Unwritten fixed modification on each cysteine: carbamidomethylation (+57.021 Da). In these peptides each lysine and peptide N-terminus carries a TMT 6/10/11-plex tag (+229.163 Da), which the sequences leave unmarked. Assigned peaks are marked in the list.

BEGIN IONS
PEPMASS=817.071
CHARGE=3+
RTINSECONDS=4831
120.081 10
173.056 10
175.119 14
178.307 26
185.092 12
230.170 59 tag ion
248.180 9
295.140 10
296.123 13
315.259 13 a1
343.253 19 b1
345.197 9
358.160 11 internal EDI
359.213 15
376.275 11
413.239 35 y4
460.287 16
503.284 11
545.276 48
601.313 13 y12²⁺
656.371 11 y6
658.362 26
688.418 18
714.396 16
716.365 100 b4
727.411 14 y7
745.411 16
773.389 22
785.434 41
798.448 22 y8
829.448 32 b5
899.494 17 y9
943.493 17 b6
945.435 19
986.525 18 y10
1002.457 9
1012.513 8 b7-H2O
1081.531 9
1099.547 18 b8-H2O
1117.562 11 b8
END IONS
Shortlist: {"LEEDINSSMTNSTAASRPPVT": 0.99}
Modified residues: only the fixed ones
Formula: C98[13C]4H170N27[15N]O39S
Share of listed intensity explained: 52%
Taxon: Mus musculus
Cleavage: one end was not made by the enzyme

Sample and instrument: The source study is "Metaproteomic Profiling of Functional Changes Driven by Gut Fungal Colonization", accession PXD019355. Source organism: Mus musculus. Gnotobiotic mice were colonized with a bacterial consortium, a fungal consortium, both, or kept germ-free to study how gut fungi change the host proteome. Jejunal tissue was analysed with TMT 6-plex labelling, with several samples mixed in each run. Recorded for this sample: material: jejunal tissue. The enzyme used for digestion was trypsin. The spectra come from Orbitrap Fusion Lumos, and fragmentation was by HCD.